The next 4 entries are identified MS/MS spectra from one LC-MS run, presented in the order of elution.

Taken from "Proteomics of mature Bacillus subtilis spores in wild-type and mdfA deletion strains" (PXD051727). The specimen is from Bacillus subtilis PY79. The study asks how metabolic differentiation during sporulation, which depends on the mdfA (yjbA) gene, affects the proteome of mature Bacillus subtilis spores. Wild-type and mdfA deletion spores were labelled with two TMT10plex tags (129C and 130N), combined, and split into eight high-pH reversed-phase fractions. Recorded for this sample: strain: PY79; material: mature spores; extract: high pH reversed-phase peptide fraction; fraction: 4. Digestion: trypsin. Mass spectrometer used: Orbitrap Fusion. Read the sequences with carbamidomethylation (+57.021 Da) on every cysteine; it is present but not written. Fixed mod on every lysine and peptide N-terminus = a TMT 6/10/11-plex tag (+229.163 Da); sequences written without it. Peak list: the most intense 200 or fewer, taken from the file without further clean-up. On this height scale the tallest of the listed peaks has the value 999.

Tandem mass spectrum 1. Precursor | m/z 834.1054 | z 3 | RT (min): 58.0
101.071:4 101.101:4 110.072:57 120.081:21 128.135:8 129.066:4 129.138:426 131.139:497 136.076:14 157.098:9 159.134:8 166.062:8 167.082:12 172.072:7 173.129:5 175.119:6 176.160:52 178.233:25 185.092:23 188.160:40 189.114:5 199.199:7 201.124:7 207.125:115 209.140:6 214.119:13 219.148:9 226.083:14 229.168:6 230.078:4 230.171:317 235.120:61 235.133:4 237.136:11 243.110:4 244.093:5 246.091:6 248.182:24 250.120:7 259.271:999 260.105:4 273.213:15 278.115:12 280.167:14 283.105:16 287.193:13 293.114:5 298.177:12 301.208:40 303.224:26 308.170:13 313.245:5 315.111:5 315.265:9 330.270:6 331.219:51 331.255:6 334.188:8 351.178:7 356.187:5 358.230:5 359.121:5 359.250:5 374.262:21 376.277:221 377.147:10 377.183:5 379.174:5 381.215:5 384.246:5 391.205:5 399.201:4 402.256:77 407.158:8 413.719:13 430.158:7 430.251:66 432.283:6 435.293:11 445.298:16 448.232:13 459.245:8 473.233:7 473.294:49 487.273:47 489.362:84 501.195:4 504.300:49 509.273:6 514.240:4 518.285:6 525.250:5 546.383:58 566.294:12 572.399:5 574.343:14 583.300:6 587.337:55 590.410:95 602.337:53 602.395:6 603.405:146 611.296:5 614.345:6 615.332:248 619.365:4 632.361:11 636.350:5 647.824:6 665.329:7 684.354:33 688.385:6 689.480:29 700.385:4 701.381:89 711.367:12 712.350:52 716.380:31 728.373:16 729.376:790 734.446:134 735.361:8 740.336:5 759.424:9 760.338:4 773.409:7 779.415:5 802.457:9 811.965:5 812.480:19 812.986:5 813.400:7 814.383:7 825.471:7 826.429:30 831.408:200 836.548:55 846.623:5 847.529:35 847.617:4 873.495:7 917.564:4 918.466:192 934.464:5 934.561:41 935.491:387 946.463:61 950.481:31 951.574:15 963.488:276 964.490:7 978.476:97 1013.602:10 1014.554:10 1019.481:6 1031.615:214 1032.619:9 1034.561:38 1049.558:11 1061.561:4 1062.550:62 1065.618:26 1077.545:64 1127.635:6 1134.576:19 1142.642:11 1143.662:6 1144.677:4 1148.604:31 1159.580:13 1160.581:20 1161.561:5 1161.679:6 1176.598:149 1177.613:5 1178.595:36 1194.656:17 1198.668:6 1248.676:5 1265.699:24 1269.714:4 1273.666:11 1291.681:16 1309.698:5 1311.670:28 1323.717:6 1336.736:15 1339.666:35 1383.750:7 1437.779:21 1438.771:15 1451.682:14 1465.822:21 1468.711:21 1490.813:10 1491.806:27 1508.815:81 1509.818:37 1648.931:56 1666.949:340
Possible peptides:
  AEGQNPHVNYEPSIMGGLK isolated at M+1	confident
Intensity explained: 60%; Cleavages seen: 18 of 18
Peak assignments: {"101.071": "Q immonium", "110.072": "H immonium", "128.135": "reporter", "129.138": "reporter", "131.139": "reporter", "136.076": "Y immonium", "157.098": "int(PS-CO)", "167.082": "int(PS-H2O)", "173.129": "int(SI-CO)", "185.092": "int(PS)", "201.124": "int(SI)", "207.125": "int(PH-CO)", "209.140": "int(HV-CO)", "214.119": "int(VN)", "230.171": "whole tag", "235.120": "int(PH)", "237.136": "int(HV)", "243.110": "int(QN)", "246.091": "int(MGG)", "250.120": "int(NY-CO)", "273.213": "a1", "278.115": "int(NY)", "280.167": "int(PSI-H2O)", "293.114": "int(YE)", "298.177": "int(PSI)", "301.208": "b1", "334.188": "int(PHV)", "351.178": "int(HVN)", "359.250": "y1-NH3", "376.277": "y1", "377.183": "int(VNY)", "402.256": "a2", "407.158": "int(NYE)", "430.251": "b2", "448.232": "int(NPHV)", "487.273": "b3", "489.362": "y2", "514.240": "int(HVNY)", "546.383": "y3", "587.337": "a4", "603.405": "y4", "611.296": "int(PHVNY)", "615.332": "b4", "701.381": "a5", "711.367": "b5-H2O", "712.350": "b5-NH3", "729.376": "b5", "734.446": "y5", "740.336": "int(PHVNYE)", "826.429": "b6", "847.529": "y6", "934.561": "y7", "935.491": "a7", "946.463": "b7-NH3", "963.488": "b7", "964.490": "b7+i", "1013.602": "y8-H2O", "1031.615": "y8", "1032.619": "y8+i", "1034.561": "a8", "1062.550": "b8", "1142.642": "y9-H2O", "1148.604": "a9", "1159.580": "b9-NH3", "1160.581": "b9-NH3+i", "1176.598": "b9", "1311.670": "a10", "1323.717": "y10", "1339.666": "b10", "1437.779": "y11", "1438.771": "y11+i", "1451.682": "b11-NH3", "1468.711": "b11"}

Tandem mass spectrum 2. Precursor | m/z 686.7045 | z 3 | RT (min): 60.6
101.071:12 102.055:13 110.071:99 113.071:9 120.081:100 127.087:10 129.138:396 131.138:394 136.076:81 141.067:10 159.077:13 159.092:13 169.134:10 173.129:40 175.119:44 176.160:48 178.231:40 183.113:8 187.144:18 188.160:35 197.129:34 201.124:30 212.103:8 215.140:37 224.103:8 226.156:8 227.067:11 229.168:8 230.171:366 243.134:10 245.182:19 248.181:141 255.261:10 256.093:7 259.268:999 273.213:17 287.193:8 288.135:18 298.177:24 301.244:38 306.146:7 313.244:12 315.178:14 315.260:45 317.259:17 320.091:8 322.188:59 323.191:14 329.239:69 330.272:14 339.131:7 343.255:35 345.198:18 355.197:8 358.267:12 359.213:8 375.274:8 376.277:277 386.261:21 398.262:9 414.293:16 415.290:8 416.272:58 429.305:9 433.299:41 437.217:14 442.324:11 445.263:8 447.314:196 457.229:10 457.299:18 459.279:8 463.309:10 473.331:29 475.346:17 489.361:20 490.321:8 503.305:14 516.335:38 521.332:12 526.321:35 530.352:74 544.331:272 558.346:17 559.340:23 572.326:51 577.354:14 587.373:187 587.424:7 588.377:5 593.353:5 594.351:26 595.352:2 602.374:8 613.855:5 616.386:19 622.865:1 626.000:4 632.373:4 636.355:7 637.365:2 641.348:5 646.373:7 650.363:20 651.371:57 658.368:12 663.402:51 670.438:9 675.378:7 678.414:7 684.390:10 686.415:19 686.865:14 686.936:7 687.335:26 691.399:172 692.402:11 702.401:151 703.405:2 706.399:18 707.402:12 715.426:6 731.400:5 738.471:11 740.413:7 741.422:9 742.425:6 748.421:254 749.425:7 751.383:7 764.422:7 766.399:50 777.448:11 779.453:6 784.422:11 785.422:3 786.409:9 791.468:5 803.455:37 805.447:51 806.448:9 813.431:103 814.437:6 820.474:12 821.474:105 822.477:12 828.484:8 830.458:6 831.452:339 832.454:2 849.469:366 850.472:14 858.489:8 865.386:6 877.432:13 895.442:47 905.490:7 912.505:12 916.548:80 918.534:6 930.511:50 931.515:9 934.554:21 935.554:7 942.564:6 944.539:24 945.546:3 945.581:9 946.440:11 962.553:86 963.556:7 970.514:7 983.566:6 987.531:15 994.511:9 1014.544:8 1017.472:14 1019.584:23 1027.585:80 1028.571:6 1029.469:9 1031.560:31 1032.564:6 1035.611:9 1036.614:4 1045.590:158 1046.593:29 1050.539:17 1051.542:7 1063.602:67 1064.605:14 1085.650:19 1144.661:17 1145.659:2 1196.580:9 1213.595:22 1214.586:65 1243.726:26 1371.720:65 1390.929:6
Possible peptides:
  VSQFGTLTVEDGM[+15.9949]AK isolated at M+1	confident
Intensity explained: 60%; Cleavages seen: 14 of 14
Peak assignments: {"101.071": "Q immonium", "102.055": "E immonium", "120.081": "F immonium", "129.138": "reporter", "131.138": "reporter", "141.067": "int(GT-H2O)", "159.077": "int(GT)", "173.129": "int(TV-CO)", "183.113": "int(TV-H2O)", "187.144": "int(TL-CO)", "197.129": "int(TL-H2O)", "201.124": "int(TV)", "215.140": "int(TL)", "230.171": "whole tag", "288.135": "int(FGT-H2O)", "301.244": "a1", "306.146": "int(FGT)", "320.091": "int(DGM[+15.9949])", "329.239": "b1", "358.267": "y1-H2O", "376.277": "y1", "398.262": "b2-H2O", "416.272": "b2", "429.305": "y2-H2O", "447.314": "y2", "516.335": "a3", "526.321": "b3-H2O", "530.352": "y3-CH4SO", "544.331": "b3", "587.373": "y4-CH4SO", "588.377": "y4-CH4SO+i", "594.351": "y3", "595.352": "y3+i", "651.371": "y4", "663.402": "a4", "691.399": "b4", "692.402": "b4+i", "702.401": "y5-CH4SO", "703.405": "y5-CH4SO+i", "731.400": "b5-NH3", "748.421": "b5", "749.425": "b5+i", "766.399": "y5", "821.474": "a6", "822.477": "a6+i", "831.452": "b6-H2O", "832.454": "b6-H2O+i", "849.469": "b6", "850.472": "b6+i", "877.432": "y6-H2O", "895.442": "y6", "930.511": "y7-CH4SO", "931.515": "y7-CH4SO+i", "934.554": "a7", "935.554": "a7+i", "944.539": "b7-H2O", "945.546": "b7-H2O+i", "962.553": "b7", "963.556": "b7+i", "994.511": "y7", "1031.560": "y8-CH4SO", "1032.564": "y8-CH4SO+i", "1035.611": "a8", "1036.614": "a8+i", "1045.590": "b8-H2O", "1046.593": "b8-H2O+i", "1063.602": "b8", "1064.605": "b8+i", "1144.661": "b9-H2O", "1145.659": "b9-H2O+i"}

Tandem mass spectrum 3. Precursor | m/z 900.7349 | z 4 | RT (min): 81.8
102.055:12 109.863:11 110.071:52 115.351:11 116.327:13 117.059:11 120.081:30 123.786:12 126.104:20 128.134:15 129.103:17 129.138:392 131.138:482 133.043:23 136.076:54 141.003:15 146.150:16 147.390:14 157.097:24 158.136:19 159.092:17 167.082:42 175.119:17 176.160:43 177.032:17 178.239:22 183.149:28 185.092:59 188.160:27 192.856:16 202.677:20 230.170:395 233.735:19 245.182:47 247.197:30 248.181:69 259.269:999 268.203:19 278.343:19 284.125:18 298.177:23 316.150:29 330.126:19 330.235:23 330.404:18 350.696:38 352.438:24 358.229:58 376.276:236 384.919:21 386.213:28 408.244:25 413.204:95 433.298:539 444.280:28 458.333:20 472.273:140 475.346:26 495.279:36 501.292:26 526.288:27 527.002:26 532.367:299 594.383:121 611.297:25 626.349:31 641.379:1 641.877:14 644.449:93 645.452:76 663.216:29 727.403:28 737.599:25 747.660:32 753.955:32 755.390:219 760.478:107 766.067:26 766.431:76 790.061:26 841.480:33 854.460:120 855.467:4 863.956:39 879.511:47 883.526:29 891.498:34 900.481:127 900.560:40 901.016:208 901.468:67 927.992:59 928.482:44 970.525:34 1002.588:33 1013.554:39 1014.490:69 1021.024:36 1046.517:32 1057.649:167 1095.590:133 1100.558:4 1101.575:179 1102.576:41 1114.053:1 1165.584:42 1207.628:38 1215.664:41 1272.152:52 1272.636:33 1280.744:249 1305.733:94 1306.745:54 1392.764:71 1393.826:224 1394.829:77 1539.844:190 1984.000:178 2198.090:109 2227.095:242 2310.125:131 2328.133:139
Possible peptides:
  QNPGEVCPAKWEEGGETLTPSLDLVGK isolated at M+1	confident
Intensity explained: 50%; Cleavages seen: 17 of 26
Peak assignments: {"102.055": "E immonium", "128.134": "reporter", "129.138": "reporter", "131.138": "reporter", "133.043": "C(cam) immonium", "159.092": "W immonium", "230.170": "whole tag", "284.125": "int(PGE)", "298.177": "int(PSL)", "316.150": "int(SLD)", "330.235": "a1", "358.229": "b1", "376.276": "y1", "413.204": "int(PSLD)", "433.298": "y2", "444.280": "a2", "472.273": "b2", "526.288": "int(PSLDL)", "532.367": "y3", "626.349": "b4", "755.390": "b5", "760.478": "y5", "841.480": "int(PAKWE)", "854.460": "b6", "855.467": "b6+i", "900.481": "precursor(4+)", "927.992": "b12(2+)", "970.525": "int(PAKWEE)", "1014.490": "b7", "1021.024": "b14(2+)", "1057.649": "y8", "1114.053": "b16(2+)", "1539.844": "b10", "1984.000": "b13", "2227.095": "b16", "2310.125": "b17-H2O", "2328.133": "b17"}

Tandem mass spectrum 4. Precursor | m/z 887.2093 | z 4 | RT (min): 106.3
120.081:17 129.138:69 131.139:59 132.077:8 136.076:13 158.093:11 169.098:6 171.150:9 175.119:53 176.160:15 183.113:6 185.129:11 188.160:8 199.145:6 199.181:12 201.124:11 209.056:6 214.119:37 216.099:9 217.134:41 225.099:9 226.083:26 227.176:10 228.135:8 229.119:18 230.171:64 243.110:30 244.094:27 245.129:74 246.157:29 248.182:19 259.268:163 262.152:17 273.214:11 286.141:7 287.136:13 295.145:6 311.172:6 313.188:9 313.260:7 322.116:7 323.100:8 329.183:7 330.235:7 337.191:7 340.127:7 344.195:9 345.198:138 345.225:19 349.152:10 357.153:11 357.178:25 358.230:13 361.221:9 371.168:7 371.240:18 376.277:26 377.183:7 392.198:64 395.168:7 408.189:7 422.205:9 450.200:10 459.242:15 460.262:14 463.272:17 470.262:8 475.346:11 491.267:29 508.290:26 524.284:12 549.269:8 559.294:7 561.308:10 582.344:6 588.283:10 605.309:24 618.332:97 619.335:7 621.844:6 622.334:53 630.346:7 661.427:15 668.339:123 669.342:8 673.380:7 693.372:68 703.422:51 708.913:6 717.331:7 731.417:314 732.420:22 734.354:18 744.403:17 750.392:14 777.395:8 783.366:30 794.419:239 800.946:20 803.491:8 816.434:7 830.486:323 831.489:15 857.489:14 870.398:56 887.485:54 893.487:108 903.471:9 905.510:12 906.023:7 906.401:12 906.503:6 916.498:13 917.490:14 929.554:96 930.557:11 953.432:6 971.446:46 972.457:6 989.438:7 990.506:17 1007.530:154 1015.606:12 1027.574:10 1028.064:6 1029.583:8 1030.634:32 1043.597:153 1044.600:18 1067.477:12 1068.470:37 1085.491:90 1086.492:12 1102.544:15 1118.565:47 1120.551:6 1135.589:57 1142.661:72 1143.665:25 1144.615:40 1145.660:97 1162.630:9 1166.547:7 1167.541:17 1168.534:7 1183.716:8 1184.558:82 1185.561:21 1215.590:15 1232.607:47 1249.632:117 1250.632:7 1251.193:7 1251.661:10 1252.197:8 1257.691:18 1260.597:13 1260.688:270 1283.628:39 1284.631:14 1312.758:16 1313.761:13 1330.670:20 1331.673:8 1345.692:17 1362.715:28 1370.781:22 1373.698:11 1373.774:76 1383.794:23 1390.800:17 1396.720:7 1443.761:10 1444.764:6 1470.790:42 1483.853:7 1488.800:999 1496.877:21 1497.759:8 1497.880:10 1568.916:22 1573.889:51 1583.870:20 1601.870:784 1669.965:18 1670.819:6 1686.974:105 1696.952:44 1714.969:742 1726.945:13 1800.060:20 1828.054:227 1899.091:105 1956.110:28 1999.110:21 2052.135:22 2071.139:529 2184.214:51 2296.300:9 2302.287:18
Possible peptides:
  TETGLVVNVPFFVNEGDTLVVNTSDGSYVSR isolated at M+1	probable
Intensity explained: 25%; Cleavages seen: 21 of 30
Peak assignments: {"120.081": "F immonium", "129.138": "reporter", "131.139": "reporter", "136.076": "Y immonium", "158.093": "y1-NH3", "175.119": "y1", "230.171": "whole tag", "262.152": "y2", "311.172": "int(NVP)", "313.188": "int(VVN)", "344.195": "y3-NH3", "361.221": "y3", "392.198": "int(PFF)", "460.262": "b2", "491.267": "int(VPFF)", "524.284": "y4", "561.308": "b3", "605.309": "int(PFFVN)", "618.332": "b4", "619.335": "b4+i", "668.339": "y6", "669.342": "y6+i", "703.422": "a5", "731.417": "b5", "732.420": "b5+i", "734.354": "int(PFFVNE)", "783.366": "y7", "830.486": "b6", "831.489": "b6+i", "870.398": "y8", "929.554": "b7", "930.557": "b7+i", "953.432": "y9-H2O", "971.446": "y9", "972.457": "y9+i", "1015.606": "a8", "1043.597": "b8", "1044.600": "b8+i", "1067.477": "y10-H2O", "1068.470": "y10-NH3", "1085.491": "y10", "1086.492": "y10+i", "1142.661": "b9", "1143.665": "b9+i", "1166.547": "y11-H2O", "1167.541": "y11-NH3", "1184.558": "y11", "1185.561": "y11+i", "1283.628": "y12", "1284.631": "y12+i", "1396.720": "y13", "1497.759": "y14"}